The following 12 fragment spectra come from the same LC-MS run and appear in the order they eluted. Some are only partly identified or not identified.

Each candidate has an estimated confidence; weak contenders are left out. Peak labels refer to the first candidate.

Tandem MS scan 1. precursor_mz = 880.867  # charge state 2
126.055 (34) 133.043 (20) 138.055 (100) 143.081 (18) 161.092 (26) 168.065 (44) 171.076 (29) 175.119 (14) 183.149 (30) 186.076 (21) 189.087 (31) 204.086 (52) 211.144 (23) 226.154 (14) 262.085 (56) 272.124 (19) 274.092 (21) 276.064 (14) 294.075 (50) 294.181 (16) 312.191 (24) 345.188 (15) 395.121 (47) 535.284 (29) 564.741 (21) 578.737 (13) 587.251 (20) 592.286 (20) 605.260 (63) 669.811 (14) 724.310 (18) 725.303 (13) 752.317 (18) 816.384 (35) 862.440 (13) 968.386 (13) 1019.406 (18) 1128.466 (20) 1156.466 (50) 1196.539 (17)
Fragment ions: Imm-C(cam) 133.043, a2 161.092, b2-H2O 171.076, b2 189.087, b3-H2O 272.124, y2-H2O 276.064, y2 294.075, internal-PLT-H2O 294.181, internal-PLT 312.191, y3 395.121, b11++ 578.737, y5-H2O 587.251, y5 605.260, y6-H2O 724.310, b10 1019.406, a11 1128.466, b11 1156.466, y11 1196.539
Peptide call: STTDC(cam)GGPKDHPLTC(cam)D
Chance of being right: 90%
Other candidates: n/a
Elemental formula: C69H109N21O29S2

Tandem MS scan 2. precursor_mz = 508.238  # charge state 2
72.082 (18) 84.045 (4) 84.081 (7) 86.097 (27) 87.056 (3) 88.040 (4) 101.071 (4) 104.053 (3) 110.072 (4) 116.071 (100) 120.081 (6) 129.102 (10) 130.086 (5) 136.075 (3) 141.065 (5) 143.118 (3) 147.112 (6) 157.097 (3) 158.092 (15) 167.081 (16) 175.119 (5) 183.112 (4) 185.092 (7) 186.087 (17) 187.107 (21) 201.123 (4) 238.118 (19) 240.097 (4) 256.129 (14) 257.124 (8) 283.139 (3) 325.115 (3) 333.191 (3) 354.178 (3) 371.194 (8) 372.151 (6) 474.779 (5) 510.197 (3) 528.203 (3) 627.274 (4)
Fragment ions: Imm-V 72.082, a1 87.056, Imm-D 88.040, y1 116.071, internal-PS-CO 157.097, a2 158.092, internal-PS-H2O 167.081, internal-PS 185.092, b2 186.087, y2 187.107, b3-NH3 240.097, y3-H2O 256.129, b3 257.124, y4 371.194, b4 372.151, b6-H2O 528.203, b7-H2O 627.274
Peptide call: NAADSSVPSAP
Chance of being right: 99%
Other candidates: n/a
Elemental formula: C41H66N12O18

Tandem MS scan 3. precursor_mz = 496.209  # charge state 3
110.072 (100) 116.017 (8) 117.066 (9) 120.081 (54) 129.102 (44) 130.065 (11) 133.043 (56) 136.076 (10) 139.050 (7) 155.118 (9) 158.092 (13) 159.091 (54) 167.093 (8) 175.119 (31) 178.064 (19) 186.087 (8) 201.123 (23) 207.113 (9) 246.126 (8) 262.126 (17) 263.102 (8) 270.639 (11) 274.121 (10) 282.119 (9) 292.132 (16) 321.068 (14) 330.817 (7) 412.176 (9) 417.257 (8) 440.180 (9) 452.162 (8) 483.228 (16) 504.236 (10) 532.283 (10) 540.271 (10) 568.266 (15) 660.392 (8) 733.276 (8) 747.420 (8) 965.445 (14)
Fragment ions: Imm-H 110.072, Imm-C(cam) 133.043, Imm-W 159.091, y2-H2O 274.121, internal-SGH 282.119, y2 292.132, y3 452.162, a5 540.271, b5 568.266, y6 733.276
Peptide call: KAC(cam)AHWSGHC(cam)C(cam)L
Chance of being right: 85%
Other candidates: n/a
Elemental formula: C61H91N21O17S3

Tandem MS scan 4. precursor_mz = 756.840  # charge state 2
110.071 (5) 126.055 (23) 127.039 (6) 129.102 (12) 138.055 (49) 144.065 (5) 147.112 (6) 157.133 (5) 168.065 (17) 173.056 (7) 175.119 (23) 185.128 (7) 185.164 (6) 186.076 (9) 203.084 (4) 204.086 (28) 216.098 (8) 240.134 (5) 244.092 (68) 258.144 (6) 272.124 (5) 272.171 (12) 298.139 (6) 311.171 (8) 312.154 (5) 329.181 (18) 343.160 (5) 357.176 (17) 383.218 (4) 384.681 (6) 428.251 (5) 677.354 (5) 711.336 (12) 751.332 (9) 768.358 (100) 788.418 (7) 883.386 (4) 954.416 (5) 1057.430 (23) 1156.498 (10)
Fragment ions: Imm-H 110.071, y1 175.119, y3 383.218, y6++ 384.681, y6-NH3 751.332, y6 768.358, y7 883.386, y8 954.416
Peptide call: DALVC(cam)ADPC(cam)QAHR
Chance of being right: 80%
Other candidates: n/a

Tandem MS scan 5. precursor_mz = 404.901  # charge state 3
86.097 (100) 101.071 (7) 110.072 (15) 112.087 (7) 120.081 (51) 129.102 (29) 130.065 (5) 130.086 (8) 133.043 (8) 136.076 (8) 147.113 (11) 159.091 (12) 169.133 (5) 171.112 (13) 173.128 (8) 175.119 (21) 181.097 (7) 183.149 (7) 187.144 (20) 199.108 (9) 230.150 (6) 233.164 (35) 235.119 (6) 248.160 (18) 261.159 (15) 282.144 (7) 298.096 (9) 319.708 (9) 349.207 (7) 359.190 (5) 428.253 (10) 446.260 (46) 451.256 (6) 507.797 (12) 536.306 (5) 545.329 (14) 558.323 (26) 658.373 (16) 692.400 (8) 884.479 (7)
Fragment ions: Imm-L/I 86.097, Imm-R-NH3 112.087, Imm-C(cam) 133.043, a2 171.112, y1 175.119, b2-H2O 181.097, b2 199.108, y7++ 451.256, y8++ 507.797, y9++ 558.323, y5 658.373, y7-NH3 884.479
Peptide call: PTISRPLIC(cam)R
Chance of being right: 99%
Other candidates: n/a
Elemental formula: C52H93N17O14S

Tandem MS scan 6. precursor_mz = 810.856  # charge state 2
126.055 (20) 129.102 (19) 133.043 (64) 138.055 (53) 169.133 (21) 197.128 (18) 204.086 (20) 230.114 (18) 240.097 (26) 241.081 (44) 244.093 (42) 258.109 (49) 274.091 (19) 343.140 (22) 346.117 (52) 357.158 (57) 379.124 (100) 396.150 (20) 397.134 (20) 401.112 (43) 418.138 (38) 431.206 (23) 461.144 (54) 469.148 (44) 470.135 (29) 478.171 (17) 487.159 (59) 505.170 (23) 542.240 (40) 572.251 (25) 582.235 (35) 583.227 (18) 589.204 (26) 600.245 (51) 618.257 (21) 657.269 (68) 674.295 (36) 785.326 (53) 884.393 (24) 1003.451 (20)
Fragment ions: Imm-C(cam) 133.043, a2 230.114, b2-H2O 240.097, b2-NH3 241.081, b2 258.109, internal-C(cam)GQ 346.117, internal-PVC(cam) 357.158, b3-NH3 401.112, b3 418.138, internal-C(cam)GQD 461.144, b4-H2O 487.159, b4 505.170, internal-PVC(cam)GQ 542.240, b5-H2O 600.245, b5 618.257, internal-PVC(cam)GQD 657.269, y9 1003.451
Peptide call: QEC(cam)SIPVC(cam)GQDQVT
Chance of being right: 85%
Other candidates: n/a
Elemental formula: C64H105N19O26S2

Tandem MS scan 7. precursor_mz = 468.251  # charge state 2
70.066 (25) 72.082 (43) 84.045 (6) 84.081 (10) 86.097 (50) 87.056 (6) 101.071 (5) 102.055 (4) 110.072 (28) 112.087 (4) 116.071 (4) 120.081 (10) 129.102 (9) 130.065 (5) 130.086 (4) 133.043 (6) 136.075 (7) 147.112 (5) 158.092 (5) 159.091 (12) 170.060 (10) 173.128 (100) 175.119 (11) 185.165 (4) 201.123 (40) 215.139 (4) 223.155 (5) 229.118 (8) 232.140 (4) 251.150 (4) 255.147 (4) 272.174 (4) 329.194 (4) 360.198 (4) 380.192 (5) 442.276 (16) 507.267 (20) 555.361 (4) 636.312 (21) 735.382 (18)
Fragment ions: Imm-V 72.082, Imm-E-H2O 84.045, Imm-L/I 86.097, Imm-Q 101.071, Imm-E 102.055, Imm-R-NH3 112.087, Imm-F 120.081, y1-NH3 158.092, a2 173.128, y1 175.119, b2 201.123, internal-VE 229.118, y2 232.140, y3 360.198, y4 507.267, y5 636.312, y6 735.382
Peptide call: SLVEFQGR
Chance of being right: 99%
Other candidates: n/a
Elemental formula: C41H66N12O13

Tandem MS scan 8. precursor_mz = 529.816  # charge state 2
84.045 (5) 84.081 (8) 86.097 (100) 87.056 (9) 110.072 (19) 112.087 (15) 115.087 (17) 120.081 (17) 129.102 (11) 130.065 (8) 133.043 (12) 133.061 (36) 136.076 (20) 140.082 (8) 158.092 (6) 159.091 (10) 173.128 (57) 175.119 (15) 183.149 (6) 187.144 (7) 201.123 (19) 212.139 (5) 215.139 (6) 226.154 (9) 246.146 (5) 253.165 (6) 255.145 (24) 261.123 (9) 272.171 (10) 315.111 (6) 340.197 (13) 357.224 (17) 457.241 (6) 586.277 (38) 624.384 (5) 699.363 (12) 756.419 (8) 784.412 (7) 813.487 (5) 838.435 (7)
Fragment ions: nothing assigned
Peptide call: not identified

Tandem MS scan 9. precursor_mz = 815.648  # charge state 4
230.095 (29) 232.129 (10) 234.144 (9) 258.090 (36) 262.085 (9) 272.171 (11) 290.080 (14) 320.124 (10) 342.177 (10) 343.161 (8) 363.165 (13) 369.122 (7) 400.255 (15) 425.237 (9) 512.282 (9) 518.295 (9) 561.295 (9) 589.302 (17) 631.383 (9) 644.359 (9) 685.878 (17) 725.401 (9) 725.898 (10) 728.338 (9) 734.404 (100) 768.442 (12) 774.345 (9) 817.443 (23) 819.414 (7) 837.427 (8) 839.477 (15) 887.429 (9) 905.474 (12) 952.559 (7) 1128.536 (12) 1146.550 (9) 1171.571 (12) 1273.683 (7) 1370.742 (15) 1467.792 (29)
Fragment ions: internal-PC(cam)-CO 230.095, y2 234.144, internal-PC(cam) 258.090, internal-C(cam)E-CO 262.085, internal-C(cam)E 290.080, y12+++ 425.237, y5 518.295, y6 631.383, y13++ 685.878, y14-H2O++ 725.401, y14-NH3++ 725.898, y14++ 734.404, y7 768.442, b7 774.345, y8 839.477, b8 887.429, y9 952.559, b11-H2O 1128.536, b11 1146.550, y12 1273.683, y13 1370.742, y14 1467.792
Peptide call: VKEAC(cam)GELTGTVC(cam)EPC(cam)PPGTYIAHLNGLSK at M+1
Chance of being right: 90%
Other candidates: n/a
Elemental formula: C139H224N38O46S3

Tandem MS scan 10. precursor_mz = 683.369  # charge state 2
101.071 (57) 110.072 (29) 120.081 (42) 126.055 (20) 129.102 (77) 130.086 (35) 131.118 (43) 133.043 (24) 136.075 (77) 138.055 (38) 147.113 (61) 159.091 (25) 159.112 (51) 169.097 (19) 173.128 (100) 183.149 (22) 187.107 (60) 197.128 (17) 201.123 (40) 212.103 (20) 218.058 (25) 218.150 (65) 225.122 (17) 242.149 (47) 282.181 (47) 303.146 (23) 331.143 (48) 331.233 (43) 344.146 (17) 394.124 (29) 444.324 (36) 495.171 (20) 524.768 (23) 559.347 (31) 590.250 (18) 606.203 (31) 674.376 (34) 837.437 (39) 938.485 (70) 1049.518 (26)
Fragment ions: Imm-Q 101.071, y1-H2O 129.102, y1-NH3 130.086, Imm-Y 136.075, y1 147.113, a2 159.112, b2-H2O 169.097, b2 187.107, y2-NH3 201.123, y2 218.150, internal-LQ 242.149, b3-H2O 282.181, y3 331.233, internal-DDL 344.146, internal-YDD 394.124, y4 444.324, internal-TYDD 495.171, y9-H2O++ 524.768, y5 559.347, y6 674.376, y7 837.437, y8 938.485, y9-NH3 1049.518
Peptide call: VSLQTYDDLLAK
Chance of being right: 99%
Other candidates: n/a
Elemental formula: C61H100N14O21

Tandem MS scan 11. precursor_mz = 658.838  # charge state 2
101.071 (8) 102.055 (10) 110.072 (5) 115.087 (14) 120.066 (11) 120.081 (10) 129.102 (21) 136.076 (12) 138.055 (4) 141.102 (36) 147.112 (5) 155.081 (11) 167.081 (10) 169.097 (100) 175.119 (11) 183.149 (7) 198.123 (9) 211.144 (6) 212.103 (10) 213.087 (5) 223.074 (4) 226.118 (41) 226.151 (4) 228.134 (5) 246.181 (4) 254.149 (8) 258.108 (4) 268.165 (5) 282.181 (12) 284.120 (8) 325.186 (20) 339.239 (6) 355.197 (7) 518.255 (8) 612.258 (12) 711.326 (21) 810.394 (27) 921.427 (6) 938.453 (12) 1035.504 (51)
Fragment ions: Imm-Q 101.071, Imm-Y 136.076, a2 141.102, b2 169.097, y1 175.119, internal-LP-CO 183.149, internal-PQ-CO 198.123, internal-LP 211.144, internal-PQ 226.118, internal-QV 228.134, b3 282.181, internal-PQV 325.186, y8++ 518.255, y4 612.258, y5 711.326, y6 810.394, y7-NH3 921.427, y7 938.453, y8 1035.504
Peptide call: PALPQVVC(cam)NYR
Chance of being right: 99%
Other candidates: n/a
Elemental formula: C58H93N17O16S

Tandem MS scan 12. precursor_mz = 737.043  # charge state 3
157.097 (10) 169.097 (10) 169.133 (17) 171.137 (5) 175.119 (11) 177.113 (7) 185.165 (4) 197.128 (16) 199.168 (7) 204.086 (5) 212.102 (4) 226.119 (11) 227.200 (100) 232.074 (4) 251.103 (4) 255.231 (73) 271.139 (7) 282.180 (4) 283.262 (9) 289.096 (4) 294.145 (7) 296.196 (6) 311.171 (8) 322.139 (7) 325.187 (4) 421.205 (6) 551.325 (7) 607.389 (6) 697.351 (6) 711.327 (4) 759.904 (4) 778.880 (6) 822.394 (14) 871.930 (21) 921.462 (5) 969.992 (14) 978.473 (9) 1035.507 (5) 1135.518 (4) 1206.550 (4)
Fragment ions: b2 157.097, y1 175.119, b3 271.139, internal-PVV 296.196, internal-VNP 311.171, internal-SYA 322.139, y13++ 697.351, y14++ 778.880, y15++ 822.394, y16++ 871.930, y17++ 921.462, y18++ 969.992, y10-NH3 1135.518, y11-NH3 1206.550
Peptide call: GVNPVVSYAVALSCQCALCRR
Chance of being right: 90%
Other candidates: n/a
Elemental formula: C93H157N29O27S3

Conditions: organism=Homo sapiens. The study surveys proteins other than human chorionic gonadotrophin in commercial hCG pharmaceutical formulations. Several batches of urine-derived products and one recombinant product were digested and analysed by shotgun proteomics to identify contaminating urinary proteins. Digestion enzyme: trypsin. MS2 spectra: HCD, acquired on Q Exactive.